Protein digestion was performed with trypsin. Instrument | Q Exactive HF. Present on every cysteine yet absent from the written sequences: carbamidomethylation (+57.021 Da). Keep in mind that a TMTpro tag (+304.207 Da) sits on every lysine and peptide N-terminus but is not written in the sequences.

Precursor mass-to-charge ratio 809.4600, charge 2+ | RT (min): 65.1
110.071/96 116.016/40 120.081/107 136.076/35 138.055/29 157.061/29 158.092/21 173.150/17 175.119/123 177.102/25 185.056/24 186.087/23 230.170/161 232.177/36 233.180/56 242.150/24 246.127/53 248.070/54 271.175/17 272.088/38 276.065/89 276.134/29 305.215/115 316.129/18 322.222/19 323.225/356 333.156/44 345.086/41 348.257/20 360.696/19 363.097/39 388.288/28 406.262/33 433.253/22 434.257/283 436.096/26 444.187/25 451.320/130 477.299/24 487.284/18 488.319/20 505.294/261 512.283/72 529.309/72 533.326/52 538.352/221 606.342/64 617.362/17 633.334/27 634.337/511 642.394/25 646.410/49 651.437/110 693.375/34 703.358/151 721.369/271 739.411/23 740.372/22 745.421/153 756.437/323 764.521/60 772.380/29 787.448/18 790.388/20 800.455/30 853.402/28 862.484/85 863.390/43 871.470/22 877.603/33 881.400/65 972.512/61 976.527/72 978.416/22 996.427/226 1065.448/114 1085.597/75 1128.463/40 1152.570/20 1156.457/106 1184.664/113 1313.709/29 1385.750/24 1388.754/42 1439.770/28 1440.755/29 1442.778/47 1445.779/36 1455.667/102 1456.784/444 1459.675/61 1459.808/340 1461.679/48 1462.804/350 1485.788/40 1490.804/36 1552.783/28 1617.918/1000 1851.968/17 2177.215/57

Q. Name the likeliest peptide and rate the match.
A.
1. EVITDNLPGSIR	confident

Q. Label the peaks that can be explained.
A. 1617.918 -> prec, 756.437 -> y7, 434.257 -> b1, 175.119 -> y1, 305.215 -> tag ion, 1184.664 -> y11, 862.484 -> b5, 1085.597 -> y10, 976.527 -> b6, 529.309 -> y5, 512.283 -> y5-NH3, 972.512 -> y9, 533.326 -> b2, 646.410 -> b3, 406.262 -> a1, 800.455 -> prec-H2O²⁺, 642.394 -> y6, 739.411 -> y7-NH3, 871.470 -> y8, 158.092 -> y1-NH3, 271.175 -> y2-NH3

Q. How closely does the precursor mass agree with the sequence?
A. From the calculated m/z, 809.4602, an error of -0.2 ppm follows.

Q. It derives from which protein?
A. Vesicular inhibitory amino acid transporter (Slc32a1, O35458), residues 368 to 379.